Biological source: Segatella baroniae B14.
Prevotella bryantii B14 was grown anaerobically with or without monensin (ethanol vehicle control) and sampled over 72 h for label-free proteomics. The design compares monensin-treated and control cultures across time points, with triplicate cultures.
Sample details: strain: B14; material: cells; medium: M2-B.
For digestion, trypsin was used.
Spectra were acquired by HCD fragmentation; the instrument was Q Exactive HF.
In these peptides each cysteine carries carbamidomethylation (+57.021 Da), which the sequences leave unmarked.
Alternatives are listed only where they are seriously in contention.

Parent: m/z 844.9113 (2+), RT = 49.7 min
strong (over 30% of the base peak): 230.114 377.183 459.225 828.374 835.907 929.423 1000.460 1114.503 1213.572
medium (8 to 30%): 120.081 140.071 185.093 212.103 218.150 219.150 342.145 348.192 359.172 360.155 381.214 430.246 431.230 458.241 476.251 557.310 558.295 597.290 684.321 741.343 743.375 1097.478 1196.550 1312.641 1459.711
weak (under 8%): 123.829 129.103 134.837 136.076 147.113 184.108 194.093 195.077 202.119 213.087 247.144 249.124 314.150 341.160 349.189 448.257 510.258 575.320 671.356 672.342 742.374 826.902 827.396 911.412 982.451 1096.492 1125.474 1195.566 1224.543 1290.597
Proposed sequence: QTFVVNATSGSSEYAK [99%]
Mods: none
Molecular formula: C73H113N19O27
Mass error: +1.6 ppm
Intensity explained: 86%
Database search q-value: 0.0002
Protein: Uncharacterized protein (PBR_1732, D8DW11)
Location: 215-230
Precursor neutral mass: 1687.808 Da
Ions assigned: [(120.081, "imm F"), (129.103, "y1-H2O"), (136.076, "imm Y"), (147.113, "y1"), (202.119, "a2"), (212.103, "b2-H2O"), (213.087, "b2-NH3"), (218.150, "y2"), (219.150, "internal FV-CO"), (230.114, "b2"), (247.144, "internal FV"), (249.124, "internal TF"), (348.192, "internal TFV"), (349.189, "a3"), (359.172, "b3-H2O"), (360.155, "b3-NH3"), (377.183, "b3"), (381.214, "y3"), (448.257, "a4"), (458.241, "b4-H2O"), (459.225, "b4-NH3"), (476.251, "b4"), (510.258, "y4"), (557.310, "b5-H2O"), (558.295, "b5-NH3"), (575.320, "b5"), (597.290, "y5"), (671.356, "b6-H2O"), (672.342, "b6-NH3"), (684.321, "y6"), (741.343, "y7"), (743.375, "b7-NH3"), (828.374, "y8"), (835.907, "precursor-H2O++"), (911.412, "y9-H2O"), (929.423, "y9"), (982.451, "y10-H2O"), (1000.460, "y10"), (1096.492, "y11-H2O"), (1097.478, "y11-NH3"), (1114.503, "y11"), (1195.566, "y12-H2O"), (1196.550, "y12-NH3"), (1213.572, "y12"), (1290.597, "b13-H2O"), (1312.641, "y13"), (1459.711, "y14")]